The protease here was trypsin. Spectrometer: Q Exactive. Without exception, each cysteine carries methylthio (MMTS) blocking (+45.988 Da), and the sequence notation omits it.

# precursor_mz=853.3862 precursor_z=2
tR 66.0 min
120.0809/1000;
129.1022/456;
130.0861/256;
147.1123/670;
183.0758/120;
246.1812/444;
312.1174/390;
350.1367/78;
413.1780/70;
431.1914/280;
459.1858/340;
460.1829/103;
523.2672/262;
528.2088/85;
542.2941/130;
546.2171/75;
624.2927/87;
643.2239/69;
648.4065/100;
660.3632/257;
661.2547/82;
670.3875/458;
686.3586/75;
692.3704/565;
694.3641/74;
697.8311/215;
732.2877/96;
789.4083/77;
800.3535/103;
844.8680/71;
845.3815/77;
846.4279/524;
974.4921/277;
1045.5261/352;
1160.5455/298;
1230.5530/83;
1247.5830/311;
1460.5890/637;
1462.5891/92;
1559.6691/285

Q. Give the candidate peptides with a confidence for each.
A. [Gln->pyro-Glu]-QAEFSDAQGEREEVK, very strong

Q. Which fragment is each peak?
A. 120.0809 imm(F), 129.1022 y1-H2O, 130.0861 y1-NH3, 147.1123 y1, 183.0758 b2, 246.1812 y2, 312.1174 b3, 350.1367 internal FSD, 431.1914 a4, 459.1858 b4, 523.2672 y9^2, 528.2088 b5-H2O, 546.2171 b5, 624.2927 y11^2, 643.2239 b6-H2O, 660.3632 y5, 661.2547 b6, 697.8311 y12^2, 732.2877 b7, 789.4083 y6, 844.8680 precursor-NH3^2, 846.4279 y7, 974.4921 y8, 1045.5261 y9, 1160.5455 y10, 1230.5530 y11-NH3, 1247.5830 y11, 1460.5890 b13, 1559.6691 b14